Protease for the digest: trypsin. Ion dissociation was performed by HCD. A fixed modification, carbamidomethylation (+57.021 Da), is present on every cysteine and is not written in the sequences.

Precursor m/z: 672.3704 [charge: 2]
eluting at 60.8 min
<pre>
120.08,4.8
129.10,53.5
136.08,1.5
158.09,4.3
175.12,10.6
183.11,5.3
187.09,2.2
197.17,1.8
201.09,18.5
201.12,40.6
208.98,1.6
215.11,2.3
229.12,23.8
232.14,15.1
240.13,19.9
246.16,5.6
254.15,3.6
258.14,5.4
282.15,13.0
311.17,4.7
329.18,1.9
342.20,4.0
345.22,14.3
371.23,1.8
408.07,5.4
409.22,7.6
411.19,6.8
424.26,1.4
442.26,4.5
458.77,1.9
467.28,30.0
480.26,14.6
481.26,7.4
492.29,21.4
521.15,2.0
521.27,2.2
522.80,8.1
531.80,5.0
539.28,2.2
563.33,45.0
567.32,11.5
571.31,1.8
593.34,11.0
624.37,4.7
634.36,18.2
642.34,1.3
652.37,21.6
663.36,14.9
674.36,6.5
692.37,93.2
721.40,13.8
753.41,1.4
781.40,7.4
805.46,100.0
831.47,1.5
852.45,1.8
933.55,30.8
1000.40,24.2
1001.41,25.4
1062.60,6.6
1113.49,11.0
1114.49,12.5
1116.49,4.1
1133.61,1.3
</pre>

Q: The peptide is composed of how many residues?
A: Peptide length = 12 residues.

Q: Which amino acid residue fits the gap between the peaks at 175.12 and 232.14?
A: It works out to 57.02, which fits glycine (G) (residue mass 57.02).

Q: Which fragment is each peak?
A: y1 +R at 175.12, y2 +G at 232.14, y3 +L at 345.22, y4 +F at 492.29, y5 +A at 563.33, y6 +E at 692.37, y7 +L at 805.46, y8 +K at 933.55, y8^2+ at 467.28, y9 +E at 1062.60, y9^2+ at 531.80, y10^2+ +A at 567.32, b3 +[-17.0265]-QVA at 282.15, b4 +E at 411.19, b5 +K at 539.28, b6 +L at 652.37, b7 +E at 781.40, b8 +A at 852.45, y1-NH3 at 158.09, y2-NH3 at 215.11, y6-H2O at 674.36, y8-NH3^2+ at 458.77, y9-H2O^2+ at 522.80, b5-H2O at 521.27, b6-H2O at 634.36, a2 at 183.11, a3 at 254.15, a6 at 624.37, a7 at 753.41, parent-H2O^2+ at 663.36, int(AE) at 201.09, int(EK-H2O) at 240.13, int(EK) at 258.14, int(AEK-H2O) at 311.17, int(AEK) at 329.18, int(EKL) at 371.23, int(AEKL) at 442.26, F immonium at 120.08

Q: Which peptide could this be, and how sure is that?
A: [-17.0265]-QVAEKLEAFLGR
Reliability: 99%
Close rivals: -

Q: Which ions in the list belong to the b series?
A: b3, b4, b5, b6, b7 and b8.

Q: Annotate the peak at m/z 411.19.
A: m/z 411.19 represents b4, namely the first 4 residues (QVAE), charge 1+.

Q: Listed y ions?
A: y1, y2, y3, y4, y5, y6, y7, y8, y9 and y10.

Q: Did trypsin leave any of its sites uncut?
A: The enzyme failed to cut after K5, giving a count of 1.